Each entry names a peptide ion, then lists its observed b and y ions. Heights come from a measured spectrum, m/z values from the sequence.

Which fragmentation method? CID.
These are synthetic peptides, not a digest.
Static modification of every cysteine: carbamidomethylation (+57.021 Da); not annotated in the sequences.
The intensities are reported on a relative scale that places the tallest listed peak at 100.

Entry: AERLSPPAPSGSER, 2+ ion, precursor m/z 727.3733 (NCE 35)
<pre>
#1 357.188/17 (b3)
#2 400.698/1 (y8^2+)
#3 411.727/1 (b8^2+)
#4 448.215/3 (y4)
#5 449.225/18 (y9^2+)
#6 470.272/6 (b4)
#7 535.247/2 (y5)
#8 557.304/31 (b5)
#9 575.796/2 (b12^2+)
#10 627.333/100 (y12^2+)
#11 632.300/21 (y6)
#12 654.357/2 (b6)
#13 691.855/4 (y13^2+)
#14 703.337/11 (y7)
#15 751.410/2 (b7)
#16 800.390/16 (y8)
#17 822.447/40 (b8)
#18 897.442/85 (y9)
#19 919.500/2 (b9)
#20 984.474/32 (y10)
#21 1006.532/5 (b10)
#22 1063.553/4 (b11)
#23 1097.559/37 (y11)
#24 1150.585/3 (b12)
#25 1279.628/30 (b13)
</pre>

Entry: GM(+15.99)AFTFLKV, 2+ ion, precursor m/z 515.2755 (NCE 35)
<pre>
#1 205.064/18 (b2)
#2 246.181/42 (y2)
#3 253.670/1 (y4^2+)
#4 276.101/17 (b3)
#5 359.265/15 (y3)
#6 377.729/6 (y6^2+)
#7 413.247/3 (y7^2+)
#8 423.170/20 (b4)
#9 456.736/55 (b8^2+)
#10 486.765/10 (y8^2+)
#11 506.334/57 (y4)
#12 524.217/8 (b5)
#13 607.381/29 (y5)
#14 671.286/12 (b6)
#15 754.450/37 (y6)
#16 784.370/100 (b7)
#17 825.487/71 (y7)
#18 912.465/27 (b8)
</pre>

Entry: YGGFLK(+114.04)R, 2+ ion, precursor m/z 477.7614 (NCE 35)
<pre>
#1 175.119/20 (y1)
#2 221.092/35 (b2)
#3 278.114/25 (b3)
#4 339.208/10 (y4^2+)
#5 367.719/46 (y5^2+)
#6 390.706/2 (b6^2+)
#7 396.230/27 (y6^2+)
#8 417.257/74 (y2)
#9 425.182/18 (b4)
#10 530.341/100 (y3)
#11 538.266/15 (b5)
#12 677.409/29 (y4)
#13 734.431/73 (y5)
#14 780.404/24 (b6)
#15 791.452/47 (y6)
</pre>

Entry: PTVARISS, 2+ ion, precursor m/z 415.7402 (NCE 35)
<pre>
#1 193.082/2 (y2)
#2 199.108/27 (b2)
#3 263.161/4 (b5^2+)
#4 298.176/5 (b3)
#5 306.166/3 (y3)
#6 319.703/8 (b6^2+)
#7 363.219/31 (b7^2+)
#8 367.214/1 (y7^2+)
#9 369.213/3 (b4)
#10 462.267/8 (y4)
#11 525.314/3 (b5)
#12 533.304/39 (y5)
#13 632.373/100 (y6)
#14 638.398/6 (b6)
#15 725.430/4 (b7)
#16 733.420/31 (y7)
</pre>

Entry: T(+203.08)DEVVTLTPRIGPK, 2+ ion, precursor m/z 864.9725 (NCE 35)
<pre>
#1 301.187/3 (y3)
#2 414.271/4 (y4)
#3 491.806/4 (y9^2+)
#4 541.340/10 (y10^2+)
#5 570.372/3 (y5)
#6 590.874/13 (y11^2+)
#7 648.272/1 (b4)
#8 655.396/100 (y12^2+)
#9 667.425/82 (y6)
#10 712.909/2 (y13^2+)
#11 714.883/2 (b11^2+)
#12 743.393/1 (b12^2+)
#13 768.473/87 (y7)
#14 791.920/2 (b13^2+)
#15 848.388/1 (b6)
#16 881.557/28 (y8)
#17 982.604/88 (y9)
#18 1081.673/48 (y10)
#19 1180.741/11 (y11)
#20 1309.784/4 (y12)
#21 1315.674/1 (b10)
#22 1428.758/3 (b11)
#23 1485.780/1 (b12)
</pre>

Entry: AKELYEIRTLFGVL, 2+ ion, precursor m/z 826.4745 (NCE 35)
<pre>
#1 329.182/1 (b3)
#2 435.260/3 (y4)
#3 442.266/2 (b4)
#4 552.806/1 (b9^2+)
#5 605.329/4 (b5)
#6 609.348/3 (b10^2+)
#7 649.392/1 (y6)
#8 662.387/3 (y11^2+)
#9 682.882/12 (b11^2+)
#10 711.393/14 (b12^2+)
#11 726.909/3 (y12^2+)
#12 734.372/6 (b6)
#13 760.927/100 (b13^2+)
#14 805.493/11 (y7)
#15 847.456/5 (b7)
#16 918.577/8 (y8)
#17 1003.557/5 (b8)
#18 1047.620/9 (y9)
#19 1104.605/2 (b9)
#20 1210.683/8 (y10)
#21 1217.689/12 (b10)
#22 1323.767/3 (y11)
#23 1364.757/2 (b11)
#24 1452.810/4 (y12)
</pre>